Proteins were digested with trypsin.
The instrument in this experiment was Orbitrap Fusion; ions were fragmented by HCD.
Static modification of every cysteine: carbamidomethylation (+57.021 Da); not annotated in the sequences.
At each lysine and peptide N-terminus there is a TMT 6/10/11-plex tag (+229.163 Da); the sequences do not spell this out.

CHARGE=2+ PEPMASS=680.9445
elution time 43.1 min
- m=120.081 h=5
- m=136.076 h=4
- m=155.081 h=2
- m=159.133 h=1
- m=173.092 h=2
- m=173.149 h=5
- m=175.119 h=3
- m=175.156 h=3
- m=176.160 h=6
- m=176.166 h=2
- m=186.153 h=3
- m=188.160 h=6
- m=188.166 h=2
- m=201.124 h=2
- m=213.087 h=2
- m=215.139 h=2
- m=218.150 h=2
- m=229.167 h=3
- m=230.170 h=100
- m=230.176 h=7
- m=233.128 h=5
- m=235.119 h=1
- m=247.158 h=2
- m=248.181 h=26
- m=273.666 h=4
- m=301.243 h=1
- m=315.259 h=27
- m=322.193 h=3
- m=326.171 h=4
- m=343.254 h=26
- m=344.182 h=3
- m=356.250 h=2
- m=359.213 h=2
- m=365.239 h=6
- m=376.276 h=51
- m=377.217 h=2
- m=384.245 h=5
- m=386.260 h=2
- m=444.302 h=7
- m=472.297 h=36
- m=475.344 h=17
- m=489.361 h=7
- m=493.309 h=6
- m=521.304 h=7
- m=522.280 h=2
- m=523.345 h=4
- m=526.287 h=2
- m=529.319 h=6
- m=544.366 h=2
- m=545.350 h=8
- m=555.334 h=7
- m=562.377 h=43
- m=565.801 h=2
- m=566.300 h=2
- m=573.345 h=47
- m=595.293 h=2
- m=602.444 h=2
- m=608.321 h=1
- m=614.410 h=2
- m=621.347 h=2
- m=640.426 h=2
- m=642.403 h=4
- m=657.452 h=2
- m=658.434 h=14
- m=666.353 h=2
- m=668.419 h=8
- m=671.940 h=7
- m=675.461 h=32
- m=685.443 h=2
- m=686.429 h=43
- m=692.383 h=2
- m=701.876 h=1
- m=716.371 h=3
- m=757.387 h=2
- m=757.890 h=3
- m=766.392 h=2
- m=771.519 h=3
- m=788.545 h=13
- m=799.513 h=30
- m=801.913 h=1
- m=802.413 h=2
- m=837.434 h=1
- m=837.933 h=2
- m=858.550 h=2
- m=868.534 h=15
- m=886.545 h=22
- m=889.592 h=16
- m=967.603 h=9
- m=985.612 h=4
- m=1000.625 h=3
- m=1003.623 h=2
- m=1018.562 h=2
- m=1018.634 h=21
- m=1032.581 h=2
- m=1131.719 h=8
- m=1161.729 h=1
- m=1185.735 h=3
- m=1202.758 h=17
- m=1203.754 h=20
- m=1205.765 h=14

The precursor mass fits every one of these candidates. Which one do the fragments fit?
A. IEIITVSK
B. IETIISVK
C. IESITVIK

Option: B; peptide: IETIISVK. In terms of matched b and y ions, the counts are 8 for A, 14 for B and 7 for C.

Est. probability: 99%
Matched peaks: y1 = 376.276; y2 = 475.344; y3 = 562.377; y4 = 675.461; y5 = 788.545; y6 = 889.592; y7 = 1018.634; b1 = 343.254; b2 = 472.297; b3 = 573.345; b4 = 686.429; b5 = 799.513; b6 = 886.545; b7 = 985.612; y3-18 = 544.366; y4-18 = 657.452; y4-17 = 658.434; y5-17 = 771.519; y5-17^2 = 386.260; y7-18 = 1000.625; b3-18 = 555.334; b4-18 = 668.419; b6-18 = 868.534; b7-18 = 967.603; a1 = 315.259; a2 = 444.302; a3 = 545.350; a6 = 858.550; p-18^2 = 671.940; int(IS) = 201.124; int(TI) = 215.139; int(ETI-18) = 326.171; int(ETI) = 344.182; whole tag = 230.170